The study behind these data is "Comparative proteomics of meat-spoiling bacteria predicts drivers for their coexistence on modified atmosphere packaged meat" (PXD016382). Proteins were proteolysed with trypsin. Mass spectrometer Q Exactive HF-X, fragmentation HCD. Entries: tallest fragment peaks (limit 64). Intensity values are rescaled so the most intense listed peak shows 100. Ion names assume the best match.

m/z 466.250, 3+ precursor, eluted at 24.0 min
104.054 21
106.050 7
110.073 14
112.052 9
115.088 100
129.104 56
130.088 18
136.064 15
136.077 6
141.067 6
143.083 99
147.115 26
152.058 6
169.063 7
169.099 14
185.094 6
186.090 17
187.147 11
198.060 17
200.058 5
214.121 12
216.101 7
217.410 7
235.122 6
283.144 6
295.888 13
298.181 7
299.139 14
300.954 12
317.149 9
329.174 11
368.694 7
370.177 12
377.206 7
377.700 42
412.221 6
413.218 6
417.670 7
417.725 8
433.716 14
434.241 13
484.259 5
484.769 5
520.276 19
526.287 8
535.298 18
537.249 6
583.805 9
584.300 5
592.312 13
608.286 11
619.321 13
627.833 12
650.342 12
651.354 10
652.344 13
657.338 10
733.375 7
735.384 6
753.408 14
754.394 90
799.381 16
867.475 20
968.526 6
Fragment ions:
147.115  y1
520.276  y6
657.338  y7
329.174  y7 2+
754.394  y8
377.700  y8 2+
867.475  y9
434.241  y9 2+
968.526  y10
484.769  y10 2+
592.312  y12 2+
627.833  y13 2+
143.083  b2
214.121  b3
129.104  y1-H2O
130.088  y1-NH3
368.694  y8-H2O 2+
526.287  y11-H2O 2+
583.805  y12-NH3 2+
619.321  y13-NH3 2+
115.088  a2
186.090  internal AN
216.101  internal NT
235.122  internal PH
299.139  internal NTT-H2O
317.149  internal NTT
537.249  internal PHSSGA
110.073  imm. H
Peptide call: AAANTTLPHSSGAAK, 0.99
PTMs: none; Molecular formula: C58H97N19O21; Theoretical neutral mass: 1395.7106 Da; Share of listed intensity explained: 65%; Cleavages seen: 8 of 14; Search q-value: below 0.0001; Order taken from the database: N4-T5, S10-A14